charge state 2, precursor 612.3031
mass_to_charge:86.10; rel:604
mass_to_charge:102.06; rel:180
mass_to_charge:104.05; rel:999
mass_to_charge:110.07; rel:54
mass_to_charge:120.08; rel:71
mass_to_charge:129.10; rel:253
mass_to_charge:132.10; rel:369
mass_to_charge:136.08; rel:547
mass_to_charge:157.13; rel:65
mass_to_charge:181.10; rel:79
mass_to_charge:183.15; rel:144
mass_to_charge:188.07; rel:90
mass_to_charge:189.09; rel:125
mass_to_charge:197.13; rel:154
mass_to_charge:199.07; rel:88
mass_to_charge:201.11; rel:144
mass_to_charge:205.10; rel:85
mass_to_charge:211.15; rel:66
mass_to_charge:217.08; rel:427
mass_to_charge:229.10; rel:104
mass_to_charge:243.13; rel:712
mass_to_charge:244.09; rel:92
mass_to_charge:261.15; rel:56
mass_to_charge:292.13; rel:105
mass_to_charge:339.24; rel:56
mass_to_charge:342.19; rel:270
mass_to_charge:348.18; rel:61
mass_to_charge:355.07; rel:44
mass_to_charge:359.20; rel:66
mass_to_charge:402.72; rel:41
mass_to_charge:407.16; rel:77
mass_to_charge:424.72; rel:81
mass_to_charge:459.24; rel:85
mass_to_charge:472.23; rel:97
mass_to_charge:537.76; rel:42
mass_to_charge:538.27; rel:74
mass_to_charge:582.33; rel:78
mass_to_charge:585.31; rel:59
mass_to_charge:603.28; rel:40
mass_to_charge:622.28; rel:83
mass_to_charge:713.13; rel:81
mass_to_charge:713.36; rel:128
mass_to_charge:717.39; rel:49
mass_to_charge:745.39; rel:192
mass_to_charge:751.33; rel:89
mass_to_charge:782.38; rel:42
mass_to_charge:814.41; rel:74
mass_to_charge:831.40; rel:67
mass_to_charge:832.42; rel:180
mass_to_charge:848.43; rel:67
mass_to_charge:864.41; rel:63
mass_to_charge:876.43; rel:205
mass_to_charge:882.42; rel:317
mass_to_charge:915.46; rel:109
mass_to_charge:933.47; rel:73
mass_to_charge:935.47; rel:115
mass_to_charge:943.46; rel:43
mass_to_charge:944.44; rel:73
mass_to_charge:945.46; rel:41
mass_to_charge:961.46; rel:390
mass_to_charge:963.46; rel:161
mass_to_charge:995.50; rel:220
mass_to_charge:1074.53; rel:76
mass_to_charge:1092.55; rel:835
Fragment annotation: {"L/I immonium": 86.10, "E immonium": 102.06, "M immonium": 104.05, "y1": 132.10, "Y immonium": 136.08, "internal PI-CO": 183.15, "internal SE-CO": 189.09, "internal SE-H2O": 199.07, "a2": 201.11, "internal PI": 211.15, "internal SE": 217.08, "b2": 229.10, "y2-H2O": 243.13, "internal DQ": 244.09, "y2": 261.15, "internal QY": 292.13, "internal PIK": 339.24, "b3": 342.19, "y3": 348.18, "internal DQY": 407.16, "y9-NH3++": 538.27, "internal PIKDQ": 582.33, "b5": 585.31, "b6": 713.36, "internal PIKDQY": 745.39, "y7-H2O": 864.41, "b7": 876.43, "y7": 882.42, "a8": 935.47, "b8-H2O": 945.46, "b8": 963.46, "y8": 995.50, "y9": 1092.55}
Suggested sequence: MPIKDQYSEL
Certainty: confident
Not ruled out: -
Modified residues: none; Chemical formula: C54H86N12O18S; From protein: Ecotropic viral integration site 5 protein homolog (EVI5, O60447); Residues: 182-191; Organism: Homo sapiens; Order not shown by the fragments: K4-D5

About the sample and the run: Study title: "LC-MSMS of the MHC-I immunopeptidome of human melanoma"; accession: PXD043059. The sample under study is from Homo sapiens. Recorded for this sample: extract: MHC class I immunoprecipitated peptides. There was no protease digestion in this experiment. What were the spectra measured on? orbitrap.